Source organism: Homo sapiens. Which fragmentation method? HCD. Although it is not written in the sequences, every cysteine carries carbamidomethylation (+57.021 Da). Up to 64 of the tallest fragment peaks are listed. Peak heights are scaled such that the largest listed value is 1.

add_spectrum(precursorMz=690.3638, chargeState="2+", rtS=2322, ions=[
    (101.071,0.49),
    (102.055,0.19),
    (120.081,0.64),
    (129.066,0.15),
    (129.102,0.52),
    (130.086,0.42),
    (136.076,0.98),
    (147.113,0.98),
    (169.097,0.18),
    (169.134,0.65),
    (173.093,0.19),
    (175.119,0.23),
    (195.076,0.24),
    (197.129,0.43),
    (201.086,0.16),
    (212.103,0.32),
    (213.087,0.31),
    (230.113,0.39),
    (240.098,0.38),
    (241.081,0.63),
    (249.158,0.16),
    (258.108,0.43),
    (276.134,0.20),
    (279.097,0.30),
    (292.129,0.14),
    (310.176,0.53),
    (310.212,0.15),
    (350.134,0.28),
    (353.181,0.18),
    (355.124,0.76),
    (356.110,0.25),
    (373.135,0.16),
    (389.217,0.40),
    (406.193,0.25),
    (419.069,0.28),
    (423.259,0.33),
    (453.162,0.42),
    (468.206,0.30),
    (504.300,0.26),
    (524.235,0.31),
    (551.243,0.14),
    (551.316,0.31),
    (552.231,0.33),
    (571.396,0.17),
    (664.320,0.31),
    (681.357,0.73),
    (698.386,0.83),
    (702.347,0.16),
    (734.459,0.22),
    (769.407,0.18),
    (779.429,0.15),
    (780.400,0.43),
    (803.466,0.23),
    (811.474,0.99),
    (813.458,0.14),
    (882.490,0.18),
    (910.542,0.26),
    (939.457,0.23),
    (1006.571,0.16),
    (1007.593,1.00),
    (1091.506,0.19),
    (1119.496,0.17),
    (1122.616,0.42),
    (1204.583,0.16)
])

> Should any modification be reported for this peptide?
No, there is none to report.

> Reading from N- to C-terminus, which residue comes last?
Lysine (K).

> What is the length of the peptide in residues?
It has 11 residues.

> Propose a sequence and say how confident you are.
QEDPVLFQLYK - secure, 99%

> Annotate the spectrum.
147.11 is y_1 | 310.18 is y_2 | 423.26 is y_3 | 551.32 is y_4 | 698.39 is y_5 | 811.47 is y_6 | 910.54 is y_7 | 1007.59 is y_8 | 504.30 is y_8 2+ | 1122.62 is y_9 | 258.11 is b_2 | 373.14 is b_3 | 129.10 is y_1-H2O | 130.09 is y_1-NH3 | 240.10 is b_2-H2O | 241.08 is b_2-NH3 | 355.12 is b_3-H2O | 356.11 is b_3-NH3 | 453.16 is b_4-NH3 | 551.24 is b_5-H2O | 552.23 is b_5-NH3 | 939.46 is b_8-H2O | 101.07 is a_1 | 230.11 is a_2 | 681.36 is precursor-H2O 2+ | 169.13 is internal PV-CO | 197.13 is internal PV | 213.09 is internal DP | 276.13 is internal FQ | 310.21 is internal PVL | 389.22 is internal LFQ | 102.06 is E immonium | 120.08 is F immonium | 136.08 is Y immonium

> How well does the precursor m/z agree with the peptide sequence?
Using the theoretical m/z of 690.3639, one obtains an error of -0.2 ppm.